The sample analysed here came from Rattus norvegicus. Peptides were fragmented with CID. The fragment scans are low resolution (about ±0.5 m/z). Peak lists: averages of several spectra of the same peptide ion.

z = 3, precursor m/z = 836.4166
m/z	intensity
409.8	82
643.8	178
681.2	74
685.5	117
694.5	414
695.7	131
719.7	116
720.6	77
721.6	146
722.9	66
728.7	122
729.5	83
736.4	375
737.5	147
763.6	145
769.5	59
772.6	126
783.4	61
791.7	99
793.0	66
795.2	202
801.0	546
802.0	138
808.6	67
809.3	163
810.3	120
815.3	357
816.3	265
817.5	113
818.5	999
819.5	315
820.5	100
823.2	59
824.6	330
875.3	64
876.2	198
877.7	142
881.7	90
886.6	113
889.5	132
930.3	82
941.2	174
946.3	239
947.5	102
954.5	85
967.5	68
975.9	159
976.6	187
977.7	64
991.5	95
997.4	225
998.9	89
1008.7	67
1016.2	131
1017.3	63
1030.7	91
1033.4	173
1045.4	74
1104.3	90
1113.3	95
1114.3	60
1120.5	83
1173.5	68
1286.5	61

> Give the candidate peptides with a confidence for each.
Q[Gln->pyro-Glu]LLHNFPPDQLTSSGAPFWSGPK (confidence 99%)

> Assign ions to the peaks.
409.8,y7++
643.8,b11++
685.5,b12-H2O++
694.5,b12++
721.6,y6
722.9,y14-H2O++
736.4,b6
737.5,b6 13C
772.6,b14-H2O++
801.0,b15-H2O++
815.3,b7-H2O
818.5,y7
819.5,y7 13C
886.6,y17++
889.5,y8
946.3,y9
967.5,b18++
1033.4,y10
1045.4,b9
1104.3,b20++
1120.5,y11
1173.5,b10
1286.5,b11

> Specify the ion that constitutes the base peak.
The ion at m/z 818.5 is y7, corresponding to the last 7 residues (PFWSGPK), charge 1+.